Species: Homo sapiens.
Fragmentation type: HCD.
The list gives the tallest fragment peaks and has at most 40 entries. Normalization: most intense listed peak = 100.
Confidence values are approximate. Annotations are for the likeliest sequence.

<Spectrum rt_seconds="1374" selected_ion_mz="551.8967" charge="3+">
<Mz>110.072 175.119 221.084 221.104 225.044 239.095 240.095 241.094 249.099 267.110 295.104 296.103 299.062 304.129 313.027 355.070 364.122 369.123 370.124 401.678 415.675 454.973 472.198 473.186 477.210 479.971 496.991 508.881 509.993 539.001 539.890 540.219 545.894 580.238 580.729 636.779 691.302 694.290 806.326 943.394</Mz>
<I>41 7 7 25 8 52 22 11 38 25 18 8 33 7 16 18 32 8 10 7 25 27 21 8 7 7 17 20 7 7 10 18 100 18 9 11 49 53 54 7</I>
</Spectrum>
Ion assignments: 110.07 immonium H | 175.12 y1+ | 249.10 b2-H2O+ | 267.11 b2+ | 364.12 b3-H2O+ | 415.68 b7-H2O++ | 472.20 y8++ | 473.19 b8-H2O++ | 477.21 b4-H2O+ | 508.88 y13+++ | 545.89 parent-H2O+++ | 580.24 y10++ | 636.78 y11++ | 691.30 y6+ | 694.29 y12++ | 806.33 y7+ | 943.39 y8+
Match: EHDLSEHDGDEQSR
Confidence: 0.99
Elemental formula: C64H96N22O30
Source protein: Coagulation factor VII (F7, P08709)
Residues: 270-283
Species: Homo sapiens
Measured neutral mass: 1652.668 Da